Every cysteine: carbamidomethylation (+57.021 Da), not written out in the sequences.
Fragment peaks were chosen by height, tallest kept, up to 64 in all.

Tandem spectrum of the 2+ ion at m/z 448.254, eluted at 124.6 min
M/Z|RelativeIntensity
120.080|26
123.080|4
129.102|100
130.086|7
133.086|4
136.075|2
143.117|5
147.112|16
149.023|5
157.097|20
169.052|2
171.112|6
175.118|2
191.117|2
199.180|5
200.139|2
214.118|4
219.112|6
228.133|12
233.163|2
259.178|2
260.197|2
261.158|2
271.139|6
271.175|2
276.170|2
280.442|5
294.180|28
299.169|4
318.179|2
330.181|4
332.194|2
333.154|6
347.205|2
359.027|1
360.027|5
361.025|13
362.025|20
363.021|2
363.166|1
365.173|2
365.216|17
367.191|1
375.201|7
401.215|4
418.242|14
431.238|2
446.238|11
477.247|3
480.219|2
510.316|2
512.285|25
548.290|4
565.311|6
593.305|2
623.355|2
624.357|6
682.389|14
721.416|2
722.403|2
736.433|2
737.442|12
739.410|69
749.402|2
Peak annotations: y1 +K at 147.112, y2 +F at 294.180, y3 +A at 365.216, y4 +F at 512.285, y6 +GI at 682.389, y7 +G at 739.410, b1 +[Carbamyl]-I at 157.097, b2 +G at 214.118, b3 +G at 271.139, y1-NH3 at 130.086, y2-H2O at 276.170, y3-H2O at 347.205, a1 at 129.102, internal-GI-CO at 143.117, internal-GI at 171.112, internal-FA-CO at 191.117, internal-FA at 219.112, internal-GGI at 228.133, internal-IF-CO at 233.163, internal-IF at 261.158, internal-GIF at 318.179, internal-IFA at 332.194, internal-GGIF at 375.201, imm. F at 120.080
Assignment: [Carbamyl]-IGGIFAFK (99%)
Modified residues: carbamylation on the N-terminus | Chemical formula: C44H66N10O10 | Share of listed intensity explained: 69% | Cleavages seen: 7 of 7 | Taxon: Homo sapiens

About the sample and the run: Sampled organism(s): Homo sapiens. Recorded for this sample: run type: fraction series; strain: HEK293; material: cells; dose: 1 mg peptide; fraction: 04. Cleaved with trypsin. Acquired with HCD fragmentation.